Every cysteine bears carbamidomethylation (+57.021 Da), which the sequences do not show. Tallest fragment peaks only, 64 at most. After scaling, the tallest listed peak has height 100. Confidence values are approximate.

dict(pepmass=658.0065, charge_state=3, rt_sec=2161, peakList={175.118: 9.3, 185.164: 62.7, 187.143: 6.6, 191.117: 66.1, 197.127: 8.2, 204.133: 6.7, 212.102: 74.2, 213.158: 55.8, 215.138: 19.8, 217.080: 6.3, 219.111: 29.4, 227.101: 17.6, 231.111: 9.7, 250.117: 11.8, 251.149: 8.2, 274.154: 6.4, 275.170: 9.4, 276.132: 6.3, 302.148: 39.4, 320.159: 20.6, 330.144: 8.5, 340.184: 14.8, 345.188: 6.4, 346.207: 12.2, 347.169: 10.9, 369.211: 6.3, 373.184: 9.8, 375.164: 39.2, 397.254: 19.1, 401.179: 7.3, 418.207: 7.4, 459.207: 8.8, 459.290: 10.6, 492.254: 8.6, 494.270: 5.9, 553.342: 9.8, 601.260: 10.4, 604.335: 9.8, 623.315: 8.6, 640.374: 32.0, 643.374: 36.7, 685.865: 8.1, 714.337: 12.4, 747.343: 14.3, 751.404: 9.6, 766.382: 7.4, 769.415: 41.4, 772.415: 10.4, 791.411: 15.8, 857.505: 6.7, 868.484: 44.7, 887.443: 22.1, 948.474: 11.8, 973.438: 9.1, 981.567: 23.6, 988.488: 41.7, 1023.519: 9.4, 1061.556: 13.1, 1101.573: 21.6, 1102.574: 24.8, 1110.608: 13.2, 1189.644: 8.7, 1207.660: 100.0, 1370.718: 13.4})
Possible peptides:
1. AFTAPNYPELVESGVHLK: very strong, 99%
Mods: none
Chemical formula: C91H138N22O27
Intensity explained: 68%
Backbone bonds with an ion: 12 of 17
Protein's organism: Flavobacterium johnsoniae
Neutral mass: 1970.998 Da
Order taken from the database: A1-F2, P5-N6, G14-V15, H16-K18
What each peak is:
| m/z | ion |
|---|---|
| 185.164 | int(LV-CO) |
| 191.117 | a_2 |
| 212.102 | int(PN) |
| 213.158 | int(LV) |
| 217.080 | int(ES) |
| 219.111 | b_2 |
| 227.101 | int(PE) |
| 251.149 | int(HL) |
| 302.148 | b_3-H2O |
| 320.159 | b_3 |
| 340.184 | int(PEL) |
| 373.184 | b_4-H2O |
| 375.164 | int(PNY) |
| 397.254 | y_3 |
| 553.342 | y_5 |
| 601.260 | int(PNYPE) |
| 604.335 | y_11^2 |
| 640.374 | y_6 |
| 685.865 | y_12^2 |
| 714.337 | int(PNYPEL) |
| 747.343 | b_7-H2O |
| 751.404 | y_7-H2O |
| 769.415 | y_7 |
| 791.411 | y_14^2 |
| 868.484 | y_8 |
| 973.438 | b_9-H2O |
| 981.567 | y_9 |
| 1110.608 | y_10 |
| 1189.644 | y_11-H2O |
| 1207.660 | y_11 |
| 1370.718 | y_12 |

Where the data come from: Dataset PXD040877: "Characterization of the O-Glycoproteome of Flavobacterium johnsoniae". Taxon: Flavobacterium johnsoniae UW101. The sample: strain: UW101; material: soluble fraction; extract: SDS-PAGE gel bands, trypsin digest. The protease used was trypsin. Tandem mass spectra were obtained on Orbitrap Fusion Lumos.